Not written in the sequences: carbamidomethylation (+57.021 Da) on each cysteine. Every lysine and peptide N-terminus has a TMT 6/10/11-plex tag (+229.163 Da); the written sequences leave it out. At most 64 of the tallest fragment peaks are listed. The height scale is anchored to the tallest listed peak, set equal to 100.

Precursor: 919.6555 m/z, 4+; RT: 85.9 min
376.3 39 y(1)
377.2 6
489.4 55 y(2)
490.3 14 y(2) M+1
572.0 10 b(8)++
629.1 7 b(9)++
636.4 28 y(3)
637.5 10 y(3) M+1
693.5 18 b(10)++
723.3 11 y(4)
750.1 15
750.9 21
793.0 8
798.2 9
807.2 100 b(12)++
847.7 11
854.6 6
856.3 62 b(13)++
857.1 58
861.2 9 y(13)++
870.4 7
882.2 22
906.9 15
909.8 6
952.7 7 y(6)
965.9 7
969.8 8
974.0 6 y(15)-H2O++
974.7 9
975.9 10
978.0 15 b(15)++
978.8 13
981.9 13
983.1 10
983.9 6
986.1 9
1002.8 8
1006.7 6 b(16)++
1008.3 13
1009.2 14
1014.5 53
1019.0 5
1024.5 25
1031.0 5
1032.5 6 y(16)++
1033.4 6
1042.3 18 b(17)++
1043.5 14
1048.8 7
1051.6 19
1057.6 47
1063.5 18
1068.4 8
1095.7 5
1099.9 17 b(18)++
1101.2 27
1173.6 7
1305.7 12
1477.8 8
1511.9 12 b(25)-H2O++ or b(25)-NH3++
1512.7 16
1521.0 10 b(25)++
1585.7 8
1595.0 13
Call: EGHSLEMENENLVENGADS(ph)DEDDNSFLK, fair or EGHSLEMENENLVENGADSDEDDNS(ph)FLK, speculative
The fragments leave the site open.
Source protein: LIM domain and actin-binding protein 1 (LIMA1, Q9UHB6) | Protein positions: 668-695 | Neutral mass: 3674.593 Da

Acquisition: The sample is from Homo sapiens. Sample details: strain: HEK293T; material: cells; extract: phosphopeptide enrichment (Fe-NTA); fraction: 2. The proteins were cleaved with trypsin. Mass spectrometer Orbitrap Fusion Lumos, fragmentation CID. Fragment m/z values are accurate only to about 0.5.